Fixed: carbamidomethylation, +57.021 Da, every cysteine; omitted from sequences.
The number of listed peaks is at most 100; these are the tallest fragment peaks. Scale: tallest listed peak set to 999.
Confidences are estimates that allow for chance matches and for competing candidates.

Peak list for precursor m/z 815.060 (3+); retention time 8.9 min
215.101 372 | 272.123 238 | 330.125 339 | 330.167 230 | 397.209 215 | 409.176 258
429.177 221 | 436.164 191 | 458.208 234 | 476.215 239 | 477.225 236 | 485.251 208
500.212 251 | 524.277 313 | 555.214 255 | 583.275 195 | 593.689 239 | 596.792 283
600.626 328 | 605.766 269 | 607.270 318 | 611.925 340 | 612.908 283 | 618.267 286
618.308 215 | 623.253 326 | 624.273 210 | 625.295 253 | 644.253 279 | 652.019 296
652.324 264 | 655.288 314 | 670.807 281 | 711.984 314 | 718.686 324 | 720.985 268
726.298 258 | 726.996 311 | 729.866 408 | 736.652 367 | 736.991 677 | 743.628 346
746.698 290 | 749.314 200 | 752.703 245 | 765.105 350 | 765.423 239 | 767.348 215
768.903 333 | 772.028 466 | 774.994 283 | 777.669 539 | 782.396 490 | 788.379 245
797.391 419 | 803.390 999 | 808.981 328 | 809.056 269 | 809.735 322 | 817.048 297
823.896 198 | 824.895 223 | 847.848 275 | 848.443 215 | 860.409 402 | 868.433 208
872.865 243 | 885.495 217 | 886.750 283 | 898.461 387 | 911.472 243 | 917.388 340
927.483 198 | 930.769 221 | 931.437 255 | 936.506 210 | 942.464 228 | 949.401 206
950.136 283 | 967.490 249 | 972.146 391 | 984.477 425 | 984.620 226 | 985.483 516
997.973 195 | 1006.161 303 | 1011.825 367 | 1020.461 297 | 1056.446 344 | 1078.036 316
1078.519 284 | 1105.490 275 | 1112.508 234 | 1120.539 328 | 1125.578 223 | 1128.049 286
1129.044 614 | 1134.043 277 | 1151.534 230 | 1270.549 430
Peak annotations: y3+ +SYK = 397.209, y5+ +GE = 583.275, y16++ = 898.461, y18++ +N(deam)G = 984.477, y19+++ +W = 718.686, y20++ +T = 1128.049, b4+ = 476.215, b14++ = 767.348, b15++ +L = 823.896, b3-H2O+ = 272.123, b4-H2O+ = 458.208, precursor-H2O+++ = 809.056
Interpretation: TSTWN(deam)GPMVDKTDVLTLGESYK
Confidence in the match: 65%
Also possible: none found
Observed mass: 2442.158 Da

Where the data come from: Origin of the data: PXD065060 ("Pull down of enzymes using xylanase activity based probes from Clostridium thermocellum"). The sample derives from Acetivibrio thermocellus DSM 2360. The peptides come from proteins digested with trypsin. Source instrument: timsTOF HT.